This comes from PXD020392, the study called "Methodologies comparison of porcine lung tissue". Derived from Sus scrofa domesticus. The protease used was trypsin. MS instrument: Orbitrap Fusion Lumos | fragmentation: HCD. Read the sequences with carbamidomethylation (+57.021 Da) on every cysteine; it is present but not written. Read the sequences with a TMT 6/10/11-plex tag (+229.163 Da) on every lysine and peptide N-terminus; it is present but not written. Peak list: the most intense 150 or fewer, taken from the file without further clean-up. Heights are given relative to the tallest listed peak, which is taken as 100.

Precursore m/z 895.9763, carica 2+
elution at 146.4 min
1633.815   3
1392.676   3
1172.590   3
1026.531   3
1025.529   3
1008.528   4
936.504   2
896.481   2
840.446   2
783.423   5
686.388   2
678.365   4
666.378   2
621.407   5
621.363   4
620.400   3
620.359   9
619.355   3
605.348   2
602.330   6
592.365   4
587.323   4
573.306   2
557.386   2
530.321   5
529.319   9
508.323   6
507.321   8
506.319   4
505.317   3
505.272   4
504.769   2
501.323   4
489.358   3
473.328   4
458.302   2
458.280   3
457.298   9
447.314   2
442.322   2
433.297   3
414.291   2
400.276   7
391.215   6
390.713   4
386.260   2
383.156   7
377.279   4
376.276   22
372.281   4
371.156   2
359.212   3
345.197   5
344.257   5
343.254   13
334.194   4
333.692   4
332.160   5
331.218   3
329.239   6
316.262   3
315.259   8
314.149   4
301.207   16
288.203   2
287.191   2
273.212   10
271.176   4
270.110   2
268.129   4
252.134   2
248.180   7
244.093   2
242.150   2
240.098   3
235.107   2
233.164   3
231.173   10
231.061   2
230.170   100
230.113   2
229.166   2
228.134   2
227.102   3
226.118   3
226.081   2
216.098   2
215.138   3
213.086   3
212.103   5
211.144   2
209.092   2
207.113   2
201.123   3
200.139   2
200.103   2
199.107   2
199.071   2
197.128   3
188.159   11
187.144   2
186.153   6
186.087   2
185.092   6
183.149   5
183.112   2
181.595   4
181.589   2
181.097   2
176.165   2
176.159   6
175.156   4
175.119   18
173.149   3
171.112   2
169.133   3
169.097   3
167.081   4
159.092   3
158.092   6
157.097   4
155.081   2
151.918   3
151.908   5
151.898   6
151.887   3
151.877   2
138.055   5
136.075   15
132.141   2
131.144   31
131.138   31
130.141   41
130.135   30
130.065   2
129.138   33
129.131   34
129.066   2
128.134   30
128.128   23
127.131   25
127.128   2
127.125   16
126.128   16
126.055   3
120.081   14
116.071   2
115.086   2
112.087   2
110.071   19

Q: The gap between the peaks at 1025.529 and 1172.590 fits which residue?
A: The spacing of 147.061 matches phenylalanine (F), whose residue mass is 147.068.

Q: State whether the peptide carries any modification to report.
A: No modification to report.

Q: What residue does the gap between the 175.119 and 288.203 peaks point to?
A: It works out to 113.084, which fits leucine or isoleucine (L/I) (residue mass 113.084).

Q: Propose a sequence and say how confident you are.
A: {"AVGYYGQGFPSFLR": "very high, 99%"}

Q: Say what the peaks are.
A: 112.087 R-NH3 immonium | 120.081 F immonium | 126.128 reporter ion | 127.125 reporter ion | 127.128 reporter ion | 127.131 reporter ion | 128.128 reporter ion | 128.134 reporter ion | 129.131 reporter ion | 129.138 reporter ion | 130.135 reporter ion | 130.141 reporter ion | 131.138 reporter ion | 131.144 reporter ion | 132.141 reporter ion 13C | 136.075 Y immonium | 158.092 y1-NH3 | 175.119 y1 | 230.170 cleaved tag | 231.173 cleaved tag 13C | 271.176 y2-NH3 | 273.212 a1 | 288.203 y2 | 301.207 b1 | 314.149 int FPS-H2O | 332.160 int FPS | 372.281 a2 | 400.276 b2 | 457.298 b3 | 458.302 b3 13C | 504.769 y9++ | 505.272 y4-NH3 | 592.365 a4 | 602.330 y5-NH3 | 619.355 y5 | 620.359 b4 | 621.363 b4 13C | 783.423 b5 | 840.446 b6 | 1008.528 y9 | 1025.529 b8 | 1026.531 b8 13C | 1172.590 b9

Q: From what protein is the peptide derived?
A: Dedicator of cytokinesis 5 (A0A8D1L1H2), residues 1364 to 1377 (not unique: other genes encoding it, 33).

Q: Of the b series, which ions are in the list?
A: b1, b2, b3, b4, b5, b6, b8 and b9.